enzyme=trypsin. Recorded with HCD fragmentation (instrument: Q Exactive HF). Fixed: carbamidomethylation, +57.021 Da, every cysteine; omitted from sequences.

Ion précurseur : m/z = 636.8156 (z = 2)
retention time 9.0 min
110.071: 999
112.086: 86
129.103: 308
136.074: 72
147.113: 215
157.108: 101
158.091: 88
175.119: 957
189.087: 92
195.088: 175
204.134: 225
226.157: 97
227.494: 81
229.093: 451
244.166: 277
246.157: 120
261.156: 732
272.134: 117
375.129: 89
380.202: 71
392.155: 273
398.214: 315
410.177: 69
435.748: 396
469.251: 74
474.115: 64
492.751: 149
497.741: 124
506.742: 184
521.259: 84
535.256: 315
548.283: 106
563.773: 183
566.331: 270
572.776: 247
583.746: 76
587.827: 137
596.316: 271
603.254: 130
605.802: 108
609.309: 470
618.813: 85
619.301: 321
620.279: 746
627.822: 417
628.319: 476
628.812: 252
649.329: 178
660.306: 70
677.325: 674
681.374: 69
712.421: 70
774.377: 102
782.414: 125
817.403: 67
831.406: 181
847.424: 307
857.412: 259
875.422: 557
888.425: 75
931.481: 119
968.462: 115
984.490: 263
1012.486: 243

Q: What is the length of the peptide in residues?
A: The peptide has 11 residues.

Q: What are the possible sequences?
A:
1. RDLYEPTHGGK (very strong)

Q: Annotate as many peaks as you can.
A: 110.07 is imm(H), 261.16 is y3, 677.33 is b5, 875.42 is b7, 628.32 is prec-H2O^2 M+1, 627.82 is prec-H2O^2, 535.26 is b9^2, 398.21 is y4, 129.10 is y1-H2O, 596.32 is y6, 984.49 is y9-NH3, 857.41 is b7-H2O, 1012.49 is b8, 204.13 is y2, 147.11 is y1, 506.74 is b8^2, 563.77 is b10^2, 649.33 is a5, 195.09 is internal-HG, 497.74 is b8-H2O^2, 272.13 is b2, 548.28 is b4, 774.38 is b6, 112.09 is imm(R-NH3), 888.43 is y8, 136.07 is imm(Y), 380.20 is y4-H2O, 660.31 is b5-NH3

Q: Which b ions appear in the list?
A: b2, b4, b5, b6, b7, b8, b9 and b10.

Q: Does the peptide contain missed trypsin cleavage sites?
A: Missed after R1; count 1.

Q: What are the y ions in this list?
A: y1, y2, y3, y4, y6 and y8.